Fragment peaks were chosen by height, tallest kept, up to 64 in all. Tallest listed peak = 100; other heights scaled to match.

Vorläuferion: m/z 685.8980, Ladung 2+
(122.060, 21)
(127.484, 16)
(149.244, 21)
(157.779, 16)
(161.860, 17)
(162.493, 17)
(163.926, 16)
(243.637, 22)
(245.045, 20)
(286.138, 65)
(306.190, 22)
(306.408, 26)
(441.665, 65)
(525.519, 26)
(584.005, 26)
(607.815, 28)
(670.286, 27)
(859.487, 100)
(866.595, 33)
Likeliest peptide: DGILLPITQSVSK
Estimated confidence: 0.60
Precursor neutral mass: 1369.781 Da
Ions assigned:
* 859.487 = y8+
* 286.138 = b3+

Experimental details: The analysed material came from Arabidopsis thaliana. Recorded for this sample: strain: Col-0; extract: anti-YFP co-immunoprecipitate. Enzyme: trypsin. Recorded on Q Exactive. Fragment peaks have been charge-reduced to 1+ wherever their charge could be determined.